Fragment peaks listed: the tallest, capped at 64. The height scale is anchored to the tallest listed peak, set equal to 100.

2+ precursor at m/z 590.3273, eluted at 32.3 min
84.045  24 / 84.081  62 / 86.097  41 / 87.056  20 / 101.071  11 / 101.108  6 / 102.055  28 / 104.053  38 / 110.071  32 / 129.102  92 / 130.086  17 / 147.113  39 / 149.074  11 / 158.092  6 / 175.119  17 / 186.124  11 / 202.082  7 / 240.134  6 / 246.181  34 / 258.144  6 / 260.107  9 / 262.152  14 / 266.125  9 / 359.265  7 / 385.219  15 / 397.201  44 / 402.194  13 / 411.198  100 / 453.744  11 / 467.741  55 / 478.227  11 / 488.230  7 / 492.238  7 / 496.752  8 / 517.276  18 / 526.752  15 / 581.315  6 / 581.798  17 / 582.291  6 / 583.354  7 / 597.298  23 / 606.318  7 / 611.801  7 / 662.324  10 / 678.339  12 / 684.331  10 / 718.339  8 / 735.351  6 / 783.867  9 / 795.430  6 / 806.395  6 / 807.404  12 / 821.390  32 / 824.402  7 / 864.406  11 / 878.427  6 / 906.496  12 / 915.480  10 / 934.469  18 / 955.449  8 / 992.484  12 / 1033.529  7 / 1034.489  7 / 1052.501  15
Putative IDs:
  LRDPDSHIVK (confidence 0.99)
Formula: C51H86N16O16 | Calculated mass: 1178.6408 Da | Bonds covered: 6 of 9 | Stretches of unproven order: L1-D3, P4-D5
Assignments:
mz,ion
84.08,imm K-NH3
86.10,imm L/I
101.11,imm K
110.07,imm H
129.10,y1-H2O
130.09,y1-NH3
147.11,y1
246.18,y2
359.27,y3
385.22,b3
402.19,b7-H2O^2+
411.20,b7^2+
467.74,b8^2+
517.28,b9^2+
583.35,y5
597.30,b5
684.33,b6
795.43,y7
821.39,b7
934.47,b8

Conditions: The study covers Homo sapiens and Mus musculus. Protein cleavage by trypsin. Tandem mass spectra were obtained on Q Exactive.